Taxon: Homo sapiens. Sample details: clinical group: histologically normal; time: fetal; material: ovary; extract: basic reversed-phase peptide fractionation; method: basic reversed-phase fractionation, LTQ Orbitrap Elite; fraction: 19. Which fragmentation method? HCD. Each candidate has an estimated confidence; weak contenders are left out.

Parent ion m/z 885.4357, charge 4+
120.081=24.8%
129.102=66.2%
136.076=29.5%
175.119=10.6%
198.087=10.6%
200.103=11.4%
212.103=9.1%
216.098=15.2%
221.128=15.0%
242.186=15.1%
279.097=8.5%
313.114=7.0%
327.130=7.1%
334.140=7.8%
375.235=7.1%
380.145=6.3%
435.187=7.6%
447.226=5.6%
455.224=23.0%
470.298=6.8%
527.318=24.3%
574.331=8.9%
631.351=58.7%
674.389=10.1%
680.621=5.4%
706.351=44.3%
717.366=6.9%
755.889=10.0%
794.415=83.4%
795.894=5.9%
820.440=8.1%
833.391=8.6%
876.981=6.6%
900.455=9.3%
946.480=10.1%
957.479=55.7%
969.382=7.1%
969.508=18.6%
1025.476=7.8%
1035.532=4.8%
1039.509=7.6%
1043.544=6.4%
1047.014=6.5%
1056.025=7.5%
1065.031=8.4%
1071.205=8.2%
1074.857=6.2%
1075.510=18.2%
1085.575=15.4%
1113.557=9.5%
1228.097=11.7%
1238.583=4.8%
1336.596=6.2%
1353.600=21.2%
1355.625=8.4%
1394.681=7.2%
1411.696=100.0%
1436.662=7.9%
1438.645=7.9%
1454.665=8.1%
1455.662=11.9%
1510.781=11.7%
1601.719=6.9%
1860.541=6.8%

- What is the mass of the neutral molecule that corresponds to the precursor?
  Taking the proton mass 1.00728 off the m/z and then multiplying by 4 gives 3537.714 Da.

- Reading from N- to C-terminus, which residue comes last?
  The residue is arginine (R).

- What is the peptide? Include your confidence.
  [Acetyl]-ASQNSFRIEYDTFGELKVPNDKYYGAQTVR
Confidence in the match: 0.99

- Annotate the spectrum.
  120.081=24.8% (immonium F)
129.102=66.2% (none)
136.076=29.5% (immonium Y)
175.119=10.6% (y1)
198.087=10.6% (int(SQ-H2O))
200.103=11.4% (int(AQ))
212.103=9.1% (int(PN))
216.098=15.2% (int(SQ))
221.128=15.0% (none)
242.186=15.1% (int(LK))
279.097=8.5% (int(YD))
313.114=7.0% (none)
327.130=7.1% (int(PND))
334.140=7.8% (int(FGE))
375.235=7.1% (y3)
380.145=6.3% (int(YDT))
435.187=7.6% (int(TFGE))
447.226=5.6% (int(FGEL))
455.224=23.0% (int(PNDK))
470.298=6.8% (int(ELKV))
527.318=24.3% (none)
574.331=8.9% (y5)
631.351=58.7% (y6)
674.389=10.1% (none)
680.621=5.4% (none)
706.351=44.3% (y12 2+)
717.366=6.9% (none)
755.889=10.0% (y13 2+)
794.415=83.4% (y7)
795.894=5.9% (none)
820.440=8.1% (none)
833.391=8.6% (b7)
876.981=6.6% (none)
900.455=9.3% (none)
946.480=10.1% (b8)
957.479=55.7% (y8)
969.382=7.1% (none)
969.508=18.6% (y17 2+)
1025.476=7.8% (none)
1035.532=4.8% (none)
1039.509=7.6% (none)
1043.544=6.4% (none)
1047.014=6.5% (none)
1056.025=7.5% (none)
1065.031=8.4% (none)
1071.205=8.2% (none)
1074.857=6.2% (none)
1075.510=18.2% (b9)
1085.575=15.4% (y9)
1113.557=9.5% (y28 3+)
1228.097=11.7% (none)
1238.583=4.8% (b10)
1336.596=6.2% (b11-NH3)
1353.600=21.2% (b11)
1355.625=8.4% (none)
1394.681=7.2% (y12-NH3)
1411.696=100.0% (y12)
1436.662=7.9% (none)
1438.645=7.9% (none)
1454.665=8.1% (b12)
1455.662=11.9% (b12 isotope)
1510.781=11.7% (y13)
1601.719=6.9% (b13)
1860.541=6.8% (none)